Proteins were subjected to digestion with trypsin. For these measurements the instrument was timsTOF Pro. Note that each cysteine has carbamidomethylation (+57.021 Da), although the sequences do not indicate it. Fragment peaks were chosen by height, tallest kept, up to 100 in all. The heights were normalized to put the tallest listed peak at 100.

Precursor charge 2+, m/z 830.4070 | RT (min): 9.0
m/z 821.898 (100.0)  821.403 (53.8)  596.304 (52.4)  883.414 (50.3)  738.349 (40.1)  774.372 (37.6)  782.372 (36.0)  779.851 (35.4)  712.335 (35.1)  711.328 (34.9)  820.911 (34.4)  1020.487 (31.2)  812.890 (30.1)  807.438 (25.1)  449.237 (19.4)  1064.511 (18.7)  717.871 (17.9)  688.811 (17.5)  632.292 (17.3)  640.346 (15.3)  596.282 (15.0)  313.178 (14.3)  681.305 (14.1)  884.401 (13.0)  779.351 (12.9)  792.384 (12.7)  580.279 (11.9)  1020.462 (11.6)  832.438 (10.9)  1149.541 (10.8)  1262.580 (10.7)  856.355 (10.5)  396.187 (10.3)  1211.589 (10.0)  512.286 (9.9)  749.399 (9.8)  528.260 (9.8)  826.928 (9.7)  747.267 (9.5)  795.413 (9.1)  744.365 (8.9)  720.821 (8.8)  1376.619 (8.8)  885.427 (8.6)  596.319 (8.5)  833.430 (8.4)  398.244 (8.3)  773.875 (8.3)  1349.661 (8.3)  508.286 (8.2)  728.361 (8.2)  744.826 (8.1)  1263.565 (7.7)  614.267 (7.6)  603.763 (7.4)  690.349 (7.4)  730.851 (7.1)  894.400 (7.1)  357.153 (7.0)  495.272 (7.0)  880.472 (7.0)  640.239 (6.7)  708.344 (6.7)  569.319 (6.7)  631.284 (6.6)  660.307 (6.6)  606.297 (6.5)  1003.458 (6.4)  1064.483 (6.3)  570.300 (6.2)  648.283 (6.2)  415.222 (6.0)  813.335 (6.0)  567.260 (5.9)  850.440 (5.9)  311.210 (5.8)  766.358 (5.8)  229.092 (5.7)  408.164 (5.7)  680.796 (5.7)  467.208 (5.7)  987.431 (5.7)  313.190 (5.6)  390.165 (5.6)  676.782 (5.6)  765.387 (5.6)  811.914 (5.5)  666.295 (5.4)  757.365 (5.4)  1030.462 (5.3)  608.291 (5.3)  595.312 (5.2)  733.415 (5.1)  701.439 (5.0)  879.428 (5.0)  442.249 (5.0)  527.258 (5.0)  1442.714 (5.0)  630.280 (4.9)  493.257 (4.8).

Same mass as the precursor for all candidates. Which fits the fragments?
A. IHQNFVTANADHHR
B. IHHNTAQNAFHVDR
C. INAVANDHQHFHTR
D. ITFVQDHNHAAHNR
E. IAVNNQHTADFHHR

IAVNNQHTADFHHR, labeled E. b and y ions that find a matching peak: 6 for A, 2 for B, 4 for C, 1 for D and 17 for E.

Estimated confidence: 99%
Interpreted peaks: y3 = 449.237 | y4 = 596.304 | y5 = 711.328 | y6 = 782.372 | y7 = 883.414 | y8 = 1020.487 | y10 = 1262.580 | y11 = 1376.619 | y11++ = 688.811 | y12++ = 738.349 | y13++ = 773.875 | b4 = 398.244 | b5 = 512.286 | b6 = 640.346 | b10 = 1064.511 | b11 = 1211.589 | b11++ = 606.297 | y8-NH3 = 1003.458 | p-H2O++ = 821.403 | p-NH3++ = 821.898 | internal-NN = 229.092 | internal-NNQ = 357.153